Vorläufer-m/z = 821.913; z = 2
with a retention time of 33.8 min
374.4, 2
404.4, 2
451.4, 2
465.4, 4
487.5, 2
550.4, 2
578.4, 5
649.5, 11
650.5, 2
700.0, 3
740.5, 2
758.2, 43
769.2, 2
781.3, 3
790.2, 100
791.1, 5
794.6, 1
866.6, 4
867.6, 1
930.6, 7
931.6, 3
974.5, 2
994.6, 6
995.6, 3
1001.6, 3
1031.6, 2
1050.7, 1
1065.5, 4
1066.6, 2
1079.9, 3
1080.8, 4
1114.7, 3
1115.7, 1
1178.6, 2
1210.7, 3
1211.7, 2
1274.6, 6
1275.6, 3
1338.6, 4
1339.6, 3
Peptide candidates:
* [+304.2054]-C[+57.0215]LAPM[+15.9949]M[+15.9949]SEVIR - 90%
Monoisotopic mass: 1641.8195 Da
Matched intensity: 17%
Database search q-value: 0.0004
Peak identities: 994.6 y8, 1065.5 y9, 465.4 b1, 578.4 b2, 649.5 b3, 1338.6 b9-NH3, 550.4 a2, 650.5 b3+i, 995.6 y8+i, 1066.6 y9+i, 1339.6 b9-NH3+i

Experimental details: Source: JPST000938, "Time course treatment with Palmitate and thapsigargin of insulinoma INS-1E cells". Sampled organism(s): Rattus rattus. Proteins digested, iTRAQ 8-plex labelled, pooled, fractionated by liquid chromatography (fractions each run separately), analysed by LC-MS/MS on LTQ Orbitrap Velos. Recorded for this sample: material: INS-1E insulinoma cells; strain: INS-1E. Protease: trypsin. Instrument and fragmentation method: LTQ Orbitrap Velos, CID. Fragment masses are of low resolution, good to about 0.5 m/z.